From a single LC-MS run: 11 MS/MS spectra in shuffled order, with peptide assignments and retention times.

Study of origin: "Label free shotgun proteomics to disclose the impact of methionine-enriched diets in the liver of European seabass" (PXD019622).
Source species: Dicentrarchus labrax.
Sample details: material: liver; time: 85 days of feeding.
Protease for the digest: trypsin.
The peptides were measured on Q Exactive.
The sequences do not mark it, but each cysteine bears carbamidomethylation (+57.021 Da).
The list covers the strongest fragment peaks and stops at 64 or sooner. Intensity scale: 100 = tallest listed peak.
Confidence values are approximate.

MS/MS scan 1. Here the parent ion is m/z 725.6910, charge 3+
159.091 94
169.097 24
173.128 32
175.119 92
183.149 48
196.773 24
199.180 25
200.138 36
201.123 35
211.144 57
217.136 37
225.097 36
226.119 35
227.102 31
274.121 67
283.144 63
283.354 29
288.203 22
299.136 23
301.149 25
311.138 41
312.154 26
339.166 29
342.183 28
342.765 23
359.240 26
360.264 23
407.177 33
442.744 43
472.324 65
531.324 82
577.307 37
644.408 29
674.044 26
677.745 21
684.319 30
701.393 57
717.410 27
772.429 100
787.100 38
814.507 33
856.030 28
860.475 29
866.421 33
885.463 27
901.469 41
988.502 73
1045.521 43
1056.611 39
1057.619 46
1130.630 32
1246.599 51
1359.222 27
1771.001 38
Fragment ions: y1 = 175.12, y2 = 288.20, y3 = 359.24, y4 = 472.32, y6 = 701.39, y7 = 772.43, y8 = 901.47, y9 = 988.50, y10 = 1045.52, y12 = 1246.60, b2 = 274.12, int VNS = 301.15
Possible peptides:
1. LCVFYFVNSGSEANDLALR (0.99)
tR = 135.1 min

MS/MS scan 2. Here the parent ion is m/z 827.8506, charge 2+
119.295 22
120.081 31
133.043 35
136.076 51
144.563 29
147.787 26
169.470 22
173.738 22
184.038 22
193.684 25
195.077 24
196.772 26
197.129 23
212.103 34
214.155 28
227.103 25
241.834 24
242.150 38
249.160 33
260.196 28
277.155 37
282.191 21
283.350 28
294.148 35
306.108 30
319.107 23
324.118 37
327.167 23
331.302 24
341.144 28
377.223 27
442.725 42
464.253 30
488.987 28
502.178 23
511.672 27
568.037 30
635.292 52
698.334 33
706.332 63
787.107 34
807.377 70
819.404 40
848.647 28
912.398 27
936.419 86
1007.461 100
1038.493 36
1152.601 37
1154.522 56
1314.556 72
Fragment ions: y5 = 635.29, y6 = 706.33, y7 = 807.38, y8 = 936.42, y9 = 1007.46, y10 = 1154.52, y11 = 1314.56, b2 = 212.10, b3 = 341.14, b2-NH3 = 195.08, b3-NH3 = 324.12, imm F = 120.08, imm C(cam) = 133.04
Possible peptides:
1. NPECFAETASNCVR (0.99)
tR = 53.8 min

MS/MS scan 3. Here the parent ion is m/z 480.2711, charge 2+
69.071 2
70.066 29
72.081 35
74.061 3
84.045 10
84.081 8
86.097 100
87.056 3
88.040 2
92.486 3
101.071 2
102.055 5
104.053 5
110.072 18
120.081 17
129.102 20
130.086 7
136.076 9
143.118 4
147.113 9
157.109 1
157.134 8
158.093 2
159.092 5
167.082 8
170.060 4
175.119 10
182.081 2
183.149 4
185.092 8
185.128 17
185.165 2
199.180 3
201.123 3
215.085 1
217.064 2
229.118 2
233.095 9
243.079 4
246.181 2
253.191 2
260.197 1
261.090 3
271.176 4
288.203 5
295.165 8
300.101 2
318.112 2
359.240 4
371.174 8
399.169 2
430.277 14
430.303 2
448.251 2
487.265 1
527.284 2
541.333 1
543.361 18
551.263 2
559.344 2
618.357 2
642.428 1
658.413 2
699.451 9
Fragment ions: y1 = 175.12, y2 = 288.20, y3 = 359.24, y4 = 430.28, y5 = 543.36, y6 = 642.43, y7 = 699.45, b2 = 261.09, b3 = 318.11, y1-H2O = 157.11, y1-NH3 = 158.09, y2-NH3 = 271.18, b2-H2O = 243.08, b3-H2O = 300.10, b4-H2O = 399.17, a1 = 102.06, a2 = 233.10, int IA-CO = 157.13, int IA = 185.13, imm V = 72.08, imm E-H2O = 84.05, imm L/I = 86.10, imm M = 104.05
Possible peptides:
1. EMGVIAAIR (0.99)
tR = 68.1 min

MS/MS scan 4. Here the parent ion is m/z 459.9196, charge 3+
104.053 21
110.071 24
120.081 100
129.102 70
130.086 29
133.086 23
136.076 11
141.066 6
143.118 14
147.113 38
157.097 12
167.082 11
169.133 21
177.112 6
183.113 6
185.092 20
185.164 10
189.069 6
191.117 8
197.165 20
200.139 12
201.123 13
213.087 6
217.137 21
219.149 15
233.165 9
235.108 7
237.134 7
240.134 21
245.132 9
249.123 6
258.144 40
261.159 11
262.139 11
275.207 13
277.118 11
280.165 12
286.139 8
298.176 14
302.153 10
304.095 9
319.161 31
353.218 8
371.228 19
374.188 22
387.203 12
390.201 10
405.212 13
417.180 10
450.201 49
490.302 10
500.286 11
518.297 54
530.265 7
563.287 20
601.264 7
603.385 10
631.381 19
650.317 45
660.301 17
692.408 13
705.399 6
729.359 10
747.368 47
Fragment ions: y1 = 147.11, y2 = 262.14, y3 = 319.16, y4 = 450.20, y5 = 563.29, y6 = 650.32, y7 = 747.37, y7++ = 374.19, b2 = 258.14, b3 = 405.21, b4 = 518.30, b5 = 631.38, y1-H2O = 129.10, y1-NH3 = 130.09, y7-H2O = 729.36, b2-H2O = 240.13, b3-H2O = 387.20, b4-H2O = 500.29, a4 = 490.30, a5 = 603.39, int PS-CO = 157.10, int PS-H2O = 167.08, int SI-H2O = 183.11, int PS = 185.09, int MG = 189.07, int SI = 201.12, int IM-CO = 217.14, int FL-CO = 233.17, int IM = 245.13, int EF-CO = 249.12, int FL = 261.16, int EF = 277.12, int IPS-H2O = 280.17, int IPS = 298.18, int IMG = 302.15, int MGD = 304.10, int EFL = 390.20, int IMGD = 417.18, int PSIMGD = 601.26, imm M = 104.05, imm F = 120.08
Possible peptides:
1. KEFLIPSIMGDK (0.99)
tR = 89.0 min

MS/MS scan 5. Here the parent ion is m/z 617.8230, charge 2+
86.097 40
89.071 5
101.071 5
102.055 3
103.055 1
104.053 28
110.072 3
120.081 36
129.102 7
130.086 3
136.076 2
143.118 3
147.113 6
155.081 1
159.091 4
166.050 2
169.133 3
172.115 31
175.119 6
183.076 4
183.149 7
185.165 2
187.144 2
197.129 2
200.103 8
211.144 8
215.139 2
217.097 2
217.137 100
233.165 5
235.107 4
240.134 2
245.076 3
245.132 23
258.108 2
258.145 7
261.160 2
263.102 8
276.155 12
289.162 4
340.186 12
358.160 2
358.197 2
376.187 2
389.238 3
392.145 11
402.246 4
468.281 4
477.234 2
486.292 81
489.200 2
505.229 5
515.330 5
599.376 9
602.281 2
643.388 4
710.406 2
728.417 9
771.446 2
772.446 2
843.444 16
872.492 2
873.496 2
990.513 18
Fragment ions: y1 = 147.11, y2 = 276.16, y3 = 389.24, y4 = 486.29, y5 = 599.38, y6 = 728.42, y7 = 843.44, y8 = 990.51, b2 = 245.13, y1-H2O = 129.10, y1-NH3 = 130.09, y2-H2O = 258.15, y4-H2O = 468.28, y6-H2O = 710.41, a2 = 217.14, int IP-CO = 183.15, int IP = 211.14, int LF-CO = 233.17, int FD-CO = 235.11, int DE = 245.08, int LF = 261.16, int FD = 263.10, int EIP = 340.19, int DEI = 358.16, int LFD = 376.19, int FDE = 392.15, int LFDE = 505.23, imm L/I = 86.10, imm E = 102.06, imm M = 104.05, imm F = 120.08
Possible peptides:
1. MLFDEIPLEK (0.99)
tR = 114.1 min

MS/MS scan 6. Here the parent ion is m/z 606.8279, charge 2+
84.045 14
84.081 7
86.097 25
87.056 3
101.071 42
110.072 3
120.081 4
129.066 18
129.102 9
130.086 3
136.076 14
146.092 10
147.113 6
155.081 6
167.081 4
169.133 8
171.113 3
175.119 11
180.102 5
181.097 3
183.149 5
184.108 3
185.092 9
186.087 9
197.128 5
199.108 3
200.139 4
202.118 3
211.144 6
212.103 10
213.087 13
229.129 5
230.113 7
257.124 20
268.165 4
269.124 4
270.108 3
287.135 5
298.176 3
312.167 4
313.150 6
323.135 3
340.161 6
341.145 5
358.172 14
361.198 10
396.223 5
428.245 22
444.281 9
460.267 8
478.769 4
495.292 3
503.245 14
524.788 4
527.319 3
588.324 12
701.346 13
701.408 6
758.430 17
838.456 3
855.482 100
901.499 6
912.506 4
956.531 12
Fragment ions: y1 = 175.12, y2 = 361.20, y3 = 460.27, y4 = 588.32, y5 = 701.41, y6 = 758.43, y7 = 855.48, y7++ = 428.25, y8 = 956.53, y8++ = 478.77, b2 = 129.07, b3 = 257.12, b4 = 358.17, y7-NH3 = 838.46, b4-H2O = 340.16, b4-NH3 = 341.15, a2 = 101.07, a3 = 229.13, int PG = 155.08, int GL = 171.11, int TP-H2O = 181.10, int GQ = 186.09, int TP = 199.11, int QT-CO = 202.12, int QT-H2O = 212.10, int QT = 230.11, int PGL = 268.17, int GQT-H2O = 269.12, int GQT = 287.14, int PGLQ = 396.22, int PGLQV = 495.29, imm Q-NH3 = 84.05, imm L/I = 86.10
Possible peptides:
1. AGQTPGLQVWR (0.99)
tR = 65.9 min

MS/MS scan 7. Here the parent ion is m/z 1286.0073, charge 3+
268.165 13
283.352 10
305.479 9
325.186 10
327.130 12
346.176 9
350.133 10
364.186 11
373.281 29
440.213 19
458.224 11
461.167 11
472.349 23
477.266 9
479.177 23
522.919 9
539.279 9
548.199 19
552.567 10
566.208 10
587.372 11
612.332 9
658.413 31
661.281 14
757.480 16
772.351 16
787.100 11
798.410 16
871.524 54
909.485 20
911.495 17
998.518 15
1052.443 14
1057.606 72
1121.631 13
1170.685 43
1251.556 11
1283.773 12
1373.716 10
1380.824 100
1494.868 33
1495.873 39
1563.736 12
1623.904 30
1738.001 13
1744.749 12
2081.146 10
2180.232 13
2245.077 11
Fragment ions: y3 = 373.28, y4 = 472.35, y5 = 587.37, y6 = 658.41, y7 = 757.48, y8 = 871.52, y9 = 1057.61, y10 = 1170.69, y11 = 1283.77, y12 = 1380.82, y13 = 1494.87, y14 = 1623.90, y19 = 2081.15, b4 = 479.18, b5 = 566.21, b14 = 1563.74, b4-H2O = 461.17, b5-H2O = 548.20, b6-H2O = 661.28, int NPI = 325.19, int YSL-H2O = 346.18, int FDS = 350.13, int YSL = 364.19, int TLEN = 458.22, y13 iso1 = 1495.87
Possible peptides:
1. SEFDSISGTYSLYLIVGDATLENPILWNVADVILK (0.99)
tR = 158.9 min

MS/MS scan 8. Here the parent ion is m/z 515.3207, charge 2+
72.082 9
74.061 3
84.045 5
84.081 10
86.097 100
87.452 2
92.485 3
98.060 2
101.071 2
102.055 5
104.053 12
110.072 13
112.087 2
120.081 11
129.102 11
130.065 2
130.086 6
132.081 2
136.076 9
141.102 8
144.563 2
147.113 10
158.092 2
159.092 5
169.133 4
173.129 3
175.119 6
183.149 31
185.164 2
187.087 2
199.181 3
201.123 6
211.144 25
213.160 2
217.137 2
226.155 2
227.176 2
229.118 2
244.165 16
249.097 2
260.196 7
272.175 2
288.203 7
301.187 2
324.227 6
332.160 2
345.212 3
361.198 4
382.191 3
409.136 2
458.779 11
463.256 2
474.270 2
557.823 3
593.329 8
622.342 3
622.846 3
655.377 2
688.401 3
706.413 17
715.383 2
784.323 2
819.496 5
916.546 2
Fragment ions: y1 = 147.11, y2 = 244.17, y3 = 345.21, y5 = 593.33, y6 = 706.41, y7 = 819.50, y8 = 916.55, y8++ = 458.78, b2 = 211.14, b3 = 324.23, y1-H2O = 129.10, y1-NH3 = 130.09, y2-H2O = 226.16, y4-H2O = 474.27, y6-H2O = 688.40, a2 = 183.15, int LL-CO = 199.18, int LL = 227.18, int LTFT = 463.26, imm T = 74.06, imm K-NH3 = 84.08, imm L/I = 86.10, imm F = 120.08
Possible peptides:
1. IPLLTFTPK (0.99)
tR = 98.5 min

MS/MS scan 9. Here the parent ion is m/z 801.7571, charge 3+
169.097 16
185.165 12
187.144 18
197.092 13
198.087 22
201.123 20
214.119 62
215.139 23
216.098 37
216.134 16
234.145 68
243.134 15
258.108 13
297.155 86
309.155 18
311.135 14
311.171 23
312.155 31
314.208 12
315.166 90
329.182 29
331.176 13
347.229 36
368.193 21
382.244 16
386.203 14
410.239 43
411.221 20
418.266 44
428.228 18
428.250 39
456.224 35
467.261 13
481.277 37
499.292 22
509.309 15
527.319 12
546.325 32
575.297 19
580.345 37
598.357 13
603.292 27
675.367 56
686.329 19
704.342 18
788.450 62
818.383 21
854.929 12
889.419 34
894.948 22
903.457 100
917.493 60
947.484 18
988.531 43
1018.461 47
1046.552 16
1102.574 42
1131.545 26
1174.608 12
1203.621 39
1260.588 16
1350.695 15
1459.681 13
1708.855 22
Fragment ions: y2 = 234.15, y3 = 347.23, y4 = 418.27, y5 = 546.33, y6 = 675.37, y7 = 788.45, y8 = 917.49, y9 = 988.53, y10 = 1102.57, y11 = 1203.62, y12 = 1350.70, y16 = 1708.86, y16++ = 854.93, y17++ = 903.46, b2 = 214.12, b3 = 315.17, b4 = 428.25, b5 = 527.32, b6 = 598.36, y2-H2O = 216.13, y4-NH3++ = 201.12, y6-H2O++ = 329.18, y17-NH3++ = 894.95, b2-NH3 = 197.09, b3-H2O = 297.16, b4-H2O = 410.24, b4-NH3 = 411.22, b5-H2O = 509.31, b6-H2O = 580.35, int AP = 169.10, int TI-CO = 187.14, int NT-H2O = 198.09, int TI = 215.14, int NT = 216.10, int EI = 243.13, int EQ = 258.11, int PPGG = 309.16, int TIV = 314.21, int PPGGF = 456.22, int PPGGFF = 603.29
Possible peptides:
1. VNTIVAPPGGFFTNAEIEQALSK (0.99)
tR = 138.2 min

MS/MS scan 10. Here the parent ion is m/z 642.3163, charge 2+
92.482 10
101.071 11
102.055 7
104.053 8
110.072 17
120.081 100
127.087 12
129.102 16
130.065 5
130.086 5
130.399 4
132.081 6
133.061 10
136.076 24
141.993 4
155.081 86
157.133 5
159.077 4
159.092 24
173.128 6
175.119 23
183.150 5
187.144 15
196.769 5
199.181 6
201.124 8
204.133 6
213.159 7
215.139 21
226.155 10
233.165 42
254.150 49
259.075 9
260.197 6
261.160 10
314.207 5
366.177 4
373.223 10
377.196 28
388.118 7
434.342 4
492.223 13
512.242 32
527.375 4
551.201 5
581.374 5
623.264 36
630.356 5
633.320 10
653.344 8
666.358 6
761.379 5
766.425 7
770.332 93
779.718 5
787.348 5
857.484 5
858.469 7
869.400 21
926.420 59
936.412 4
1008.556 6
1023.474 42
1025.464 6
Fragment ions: y1 = 175.12, y3 = 377.20, y4 = 492.22, y5 = 623.26, y6 = 770.33, y7 = 869.40, y8 = 926.42, y9 = 1023.47, y9++ = 512.24, b2 = 261.16, a2 = 233.17, int PG-CO = 127.09, int PG = 155.08, int PGV = 254.15, imm M = 104.05, imm F = 120.08
Possible peptides:
1. FLPGVFMDAMR (0.99)
tR = 123.8 min

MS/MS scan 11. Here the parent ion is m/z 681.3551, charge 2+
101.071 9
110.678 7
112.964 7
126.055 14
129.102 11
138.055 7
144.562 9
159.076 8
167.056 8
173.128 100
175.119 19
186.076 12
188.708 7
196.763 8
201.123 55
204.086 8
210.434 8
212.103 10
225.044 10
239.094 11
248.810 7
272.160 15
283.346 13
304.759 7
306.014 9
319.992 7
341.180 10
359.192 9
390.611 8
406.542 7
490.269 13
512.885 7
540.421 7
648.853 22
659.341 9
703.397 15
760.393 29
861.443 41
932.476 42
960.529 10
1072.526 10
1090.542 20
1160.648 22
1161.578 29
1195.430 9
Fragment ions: y1 = 175.12, y5 = 659.34, y6 = 760.39, y7 = 861.44, y8 = 932.48, y10 = 1090.54, y11 = 1161.58, b2 = 201.12, b3 = 272.16, b4 = 359.19, y10-H2O = 1072.53, b4-H2O = 341.18, a2 = 173.13, int AS = 159.08, imm Q = 101.07
Possible peptides:
1. TVASAATTNEIQR (0.99)
tR = 27.6 min